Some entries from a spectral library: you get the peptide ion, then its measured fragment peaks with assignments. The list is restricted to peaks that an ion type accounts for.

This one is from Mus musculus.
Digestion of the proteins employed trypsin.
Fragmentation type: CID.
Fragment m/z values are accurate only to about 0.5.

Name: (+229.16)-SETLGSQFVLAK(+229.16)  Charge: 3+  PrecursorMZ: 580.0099
<pre>
330.10|37 <y4(2+)>
376.17|463 <y1>
377.01|44 <y1 isotope>
446.12|34 <b2>
447.17|444 <y2>
448.17|46 <y2 isotope>
457.63|25 <b7-H2O(2+)>
466.63|34 <b7(2+)>
540.23|329 <b8(2+) or y8(2+)>
542.30|44 <y3-H2O>
560.26|309 <y3>
561.29|48 <y3 isotope>
573.85|137 <parent-H2O(3+)>
589.80|618 <b9(2+)>
646.30|964 <b10(2+)>
659.27|60 <y4>
681.76|999 <b11(2+)>
1079.42|34 <b8>
</pre>
Posterior probability: 0.99

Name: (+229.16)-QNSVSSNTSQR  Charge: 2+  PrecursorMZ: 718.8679
<pre>
303.24|20 <y2>
330.31|53 <a1>
358.30|119 <b1>
390.30|32 <y3>
444.33|22 <a2>
472.29|94 <b2>
491.30|31 <y4>
531.31|27 <a3>
541.28|20 <b3-H2O>
559.27|143 <b3>
588.20|23 <y5-NH3>
605.30|33 <y5>
630.32|47 <a4>
640.38|38 <b4-H2O>
658.29|221 <b4>
659.20|26 <b4 isotope>
692.51|84 <y6>
710.26|999 <parent-H2O(2+)>
745.34|117 <b5>
779.36|217 <y7>
814.47|23 <b6-H2O>
832.52|65 <b6>
878.47|104 <y8>
946.48|101 <b7>
965.41|128 <y9>
1047.51|104 <b8>
1062.44|28 <y10-NH3>
1079.65|323 <y10>
1116.51|28 <b9-H2O>
1134.70|71 <b9>
1244.62|26 <b10-H2O>
1262.62|114 <b10>
1263.56|22 <b10 isotope>
</pre>
Posterior probability: 0.99

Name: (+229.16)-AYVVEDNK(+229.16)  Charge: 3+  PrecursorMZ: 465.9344
<pre>
303.17|179 <y3(2+)>
331.79|316 <b4(2+)>
367.71|374 <y4(2+)>
376.21|144 <y1>
387.25|503 <b5-H2O(2+)>
396.28|396 <b5(2+)>
408.25|167 <y5-H2O(2+)>
453.82|313 <b6(2+)>
460.12|999 <parent-H2O(3+)>
490.19|162 <y2>
510.53|163 <b7(2+)>
563.16|218 <b3>
564.04|50 <b3 isotope>
605.12|189 <y3>
662.20|395 <b4>
663.25|84 <b4 isotope>
717.25|82 <y4-NH3>
791.23|124 <b5>
</pre>
Posterior probability: 0.95

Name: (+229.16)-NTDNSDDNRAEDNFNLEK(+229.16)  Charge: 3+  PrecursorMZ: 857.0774
<pre>
376.23|82 <y1>
505.35|51 <y2>
560.23|279 <b3>
561.38|87 <b3 isotope>
618.28|65 <y3>
631.49|84 <b9(2+)>
674.17|30 <b4>
731.25|92 <b11(2+)>
732.30|106 <y4>
788.87|999 <b12(2+)>
845.67|126 <b13(2+)>
847.49|301 <y12(2+)>
851.44|357 <parent-H2O(3+)>
876.54|278 <b6>
976.47|81 <b15(2+) or y6-NH3>
991.30|458 <b7>
992.33|220 <b7 isotope>
993.48|585 <y6>
994.49|304 <y6 isotope>
1005.86|502 <y15(2+)>
1033.17|40 <b16(2+)>
1097.91|188 <b17(2+)>
1108.39|42 <y7>
</pre>
Posterior probability: 0.99

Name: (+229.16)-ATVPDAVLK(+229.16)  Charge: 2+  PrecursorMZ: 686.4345
<pre>
301.12|142 <b1>
376.26|310 <y1>
472.09|61 <y2-NH3>
473.11|136 <a3>
489.21|216 <y2>
501.15|997 <b3>
588.35|113 <y3>
659.51|381 <y4>
660.53|63 <y4 isotope>
677.23|314 <parent-H2O(2+)>
713.31|225 <b5>
784.20|137 <b6>
871.31|999 <y6>
872.30|160 <y6 isotope>
883.16|157 <b7>
996.25|276 <b8>
1071.35|145 <y8>
</pre>
Posterior probability: 0.90
Lower-ranked matches: (+229.16)-PSDALILGK(+229.16), 0.05